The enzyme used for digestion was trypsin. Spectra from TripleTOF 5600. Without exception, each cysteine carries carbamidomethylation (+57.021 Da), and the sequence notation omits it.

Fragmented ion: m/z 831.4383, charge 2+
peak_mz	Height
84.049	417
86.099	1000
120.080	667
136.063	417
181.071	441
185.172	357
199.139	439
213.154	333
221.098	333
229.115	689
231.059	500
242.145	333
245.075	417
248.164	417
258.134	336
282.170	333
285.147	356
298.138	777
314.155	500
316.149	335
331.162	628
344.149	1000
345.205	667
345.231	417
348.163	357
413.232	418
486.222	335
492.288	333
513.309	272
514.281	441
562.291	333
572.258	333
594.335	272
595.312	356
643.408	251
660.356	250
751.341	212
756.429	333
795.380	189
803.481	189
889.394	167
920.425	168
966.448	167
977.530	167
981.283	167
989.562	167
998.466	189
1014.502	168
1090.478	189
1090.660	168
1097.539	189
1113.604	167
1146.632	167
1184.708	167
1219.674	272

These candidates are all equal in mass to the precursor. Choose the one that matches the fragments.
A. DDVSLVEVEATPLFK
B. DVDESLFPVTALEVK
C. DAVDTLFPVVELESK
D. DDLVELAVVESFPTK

Option: D; peptide: DDLVELAVVESFPTK. Matches among the b and y ions: 1 for A, 0 for B, 0 for C and 7 for D.

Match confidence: 99%
Identified fragments:
y2 248.164
y4 492.288
y9 977.530
y11 1219.674
b2 231.059
b3 344.149
b5 572.258
y5-NH3 562.291
a3 316.149
imm. L/I 86.099
imm. F 120.080